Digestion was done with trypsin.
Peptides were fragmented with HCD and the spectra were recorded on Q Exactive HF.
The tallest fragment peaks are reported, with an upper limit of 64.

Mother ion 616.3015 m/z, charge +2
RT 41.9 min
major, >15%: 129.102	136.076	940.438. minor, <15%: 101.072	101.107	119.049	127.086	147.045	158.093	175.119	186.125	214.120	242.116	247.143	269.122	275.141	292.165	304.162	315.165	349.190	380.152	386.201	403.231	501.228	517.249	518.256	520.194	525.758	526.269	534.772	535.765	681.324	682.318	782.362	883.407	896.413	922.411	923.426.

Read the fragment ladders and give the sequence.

The precursor ion (m/z 616.3015, charge 2+) has a neutral mass of 1230.588 Da.

y-ion series, C-terminus onward, starting at 19.018 (water plus a proton):
y1 175.119: +156.101 = R
y2 304.162: +129.043 = E
y3 403.231: +99.069 = V
y4 518.256: +115.025 = D
y5 681.324: +163.068 = Y
y6 782.362: +101.038 = T
y7 883.407: +101.045 = T
y8 940.438: +57.031 = G
The last y ion falls 291.16 short of MH+, which corresponds to a gap (could be K + Y, in either order)

b series (read from the N-terminus; start 1.007, a proton):
b2 292.165: +291.158 = a gap (could be K + Y, in either order)
b3 349.190: +57.025 = G

Sequence with mass gaps: (291.158 Da)GTTYDVER.

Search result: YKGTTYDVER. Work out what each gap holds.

Gap 291.158 -> YK (291.158)
Peptide mass: 1230.588 Da (calculated).

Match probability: 99%
Ion assignments:
- immonium K, 101.107
- immonium Y, 136.076
- y(1)-NH3, 158.093
- y(1), 175.119
- internal-KG, 186.125
- b(2)-NH3, 275.141
- b(2), 292.165
- y(2), 304.162
- b(3), 349.190
- y(3)-NH3, 386.201
- y(3), 403.231
- y(4)-NH3, 501.228
- y(4), 518.256
- y(9)-H2O++, 525.758
- y(9)++, 534.772
- y(5), 681.324
- y(6), 782.362
- y(7), 883.407
- y(8)-H2O, 922.411
- y(8)-NH3, 923.426
- y(8), 940.438